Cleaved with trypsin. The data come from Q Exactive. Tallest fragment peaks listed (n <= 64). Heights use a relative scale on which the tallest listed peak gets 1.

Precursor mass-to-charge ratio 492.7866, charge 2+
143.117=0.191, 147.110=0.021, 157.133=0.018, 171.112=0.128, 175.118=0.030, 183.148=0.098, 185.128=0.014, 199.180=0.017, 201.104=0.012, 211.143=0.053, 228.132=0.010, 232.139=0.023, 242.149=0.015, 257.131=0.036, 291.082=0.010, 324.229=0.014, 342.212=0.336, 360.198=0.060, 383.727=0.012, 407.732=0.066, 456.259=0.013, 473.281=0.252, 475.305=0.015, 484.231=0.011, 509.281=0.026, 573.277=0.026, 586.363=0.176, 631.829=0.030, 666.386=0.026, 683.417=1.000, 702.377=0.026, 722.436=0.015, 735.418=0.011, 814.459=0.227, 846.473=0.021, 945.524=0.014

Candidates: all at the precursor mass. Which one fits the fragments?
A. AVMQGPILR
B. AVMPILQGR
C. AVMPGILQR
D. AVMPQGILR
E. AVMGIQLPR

B, sequence AVMPILQGR.

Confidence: 99%
Peaks accounted for:
| m/z | ion |
|---|---|
| 175.118 | y(1) |
| 232.139 | y(2) |
| 360.198 | y(3) |
| 473.281 | y(4) |
| 586.363 | y(5) |
| 683.417 | y(6) |
| 342.212 | y(6)^2 |
| 814.459 | y(7) |
| 407.732 | y(7)^2 |
| 171.112 | b(2) |
| 456.259 | y(4)-NH3 |
| 666.386 | y(6)-NH3 |
| 735.418 | b(7)-H2O |
| 143.117 | a(2) |
| 183.148 | internal PI-CO |
| 211.143 | internal PI |
| 242.149 | internal LQ |
| 324.229 | internal PIL |